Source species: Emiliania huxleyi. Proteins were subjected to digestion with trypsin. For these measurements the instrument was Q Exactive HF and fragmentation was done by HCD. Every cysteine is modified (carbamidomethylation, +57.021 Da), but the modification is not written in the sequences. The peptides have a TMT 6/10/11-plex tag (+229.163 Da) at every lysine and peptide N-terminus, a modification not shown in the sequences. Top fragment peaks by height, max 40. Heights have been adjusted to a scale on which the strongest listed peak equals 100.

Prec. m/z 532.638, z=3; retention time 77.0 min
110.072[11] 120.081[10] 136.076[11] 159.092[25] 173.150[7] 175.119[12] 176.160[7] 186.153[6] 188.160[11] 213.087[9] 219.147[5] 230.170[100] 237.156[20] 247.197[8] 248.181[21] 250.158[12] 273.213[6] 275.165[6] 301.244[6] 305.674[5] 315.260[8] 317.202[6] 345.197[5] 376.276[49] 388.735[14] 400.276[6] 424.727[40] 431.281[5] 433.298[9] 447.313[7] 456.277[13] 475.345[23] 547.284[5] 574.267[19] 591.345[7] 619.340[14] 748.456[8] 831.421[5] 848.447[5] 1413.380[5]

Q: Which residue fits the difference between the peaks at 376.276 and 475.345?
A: The distance between the peaks is 99.069, which fits the residue mass of valine (V), 99.068.

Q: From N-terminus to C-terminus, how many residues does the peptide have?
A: Peptide length = 9 residues.

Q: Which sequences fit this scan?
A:
  SRYPDSWVK: secure, 99%

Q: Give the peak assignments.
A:
imm. Y 136.076
imm. W 159.092
tag ion 230.170
b2(2+) 237.156
b1 317.202
y1 376.276
b5(2+) 424.727
b2-NH3 456.277
y2 475.345
b3-NH3 619.340
y4 748.456
b5-NH3 831.421
b5 848.447

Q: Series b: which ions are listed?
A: b1, b2 and b5.

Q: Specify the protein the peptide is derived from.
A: C2 domain-containing protein (EMIHUDRAFT_435430, R1CPU3), residues 200 to 208.

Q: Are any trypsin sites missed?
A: The enzyme failed to cut after R2, giving a count of 1.